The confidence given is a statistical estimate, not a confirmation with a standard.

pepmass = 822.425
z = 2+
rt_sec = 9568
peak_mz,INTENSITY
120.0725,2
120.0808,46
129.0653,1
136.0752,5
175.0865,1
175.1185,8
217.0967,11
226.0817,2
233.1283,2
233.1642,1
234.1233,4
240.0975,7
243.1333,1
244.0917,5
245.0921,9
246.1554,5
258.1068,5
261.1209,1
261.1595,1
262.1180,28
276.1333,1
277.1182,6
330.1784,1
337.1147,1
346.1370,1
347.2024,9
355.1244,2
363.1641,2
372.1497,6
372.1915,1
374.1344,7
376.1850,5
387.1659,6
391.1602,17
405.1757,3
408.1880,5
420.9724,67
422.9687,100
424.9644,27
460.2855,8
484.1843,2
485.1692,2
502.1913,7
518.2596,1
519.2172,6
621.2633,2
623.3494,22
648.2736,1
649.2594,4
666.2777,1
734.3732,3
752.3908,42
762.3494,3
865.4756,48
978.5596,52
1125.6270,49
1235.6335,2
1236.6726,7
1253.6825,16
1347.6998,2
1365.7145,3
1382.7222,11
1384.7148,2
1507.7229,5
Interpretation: FNEQFLIEYLTAR
Estimated probability: 0.99
Molecular formula: C77H114N18O22; Monoisotopic mass: 1642.8355 Da; Intensity explained: 63%; Cleavages seen: 11 of 12; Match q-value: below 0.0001; From protein: Protein ECM21 (ECM21, P38167); Location: 192-204; Measured neutral mass: 1642.835 Da
Peak identities:
mz,ion
175.12,y1
246.16,y2
347.20,y3
460.29,y4
623.35,y5
752.39,y6
865.48,y7
978.56,y8
1125.63,y9
1253.68,y10
1382.72,y11
262.12,b2
391.16,b3
519.22,b4
330.18,y3-NH3
245.09,b2-NH3
374.13,b3-NH3
502.19,b4-NH3
648.27,b5-H2O
649.26,b5-NH3
762.35,b6-NH3
234.12,a2
363.16,a3
226.08,internal NE-H2O
233.16,internal FL-CO
240.10,internal EQ-H2O
243.13,internal IE
244.09,internal NE
258.11,internal EQ
261.16,internal FL
276.13,internal QF
372.15,internal NEQ
387.17,internal EQF-H2O
405.18,internal EQF
518.26,internal EQFL
120.08,imm. F
136.08,imm. Y

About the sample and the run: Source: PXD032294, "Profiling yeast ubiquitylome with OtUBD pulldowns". Derived from Saccharomyces cerevisiae. Sample details: material: whole cell lysate, affinity pulldown eluate; medium: YPD; time: mid-exponential phase. Peptides were produced with trypsin as the protease. Run on Q Exactive.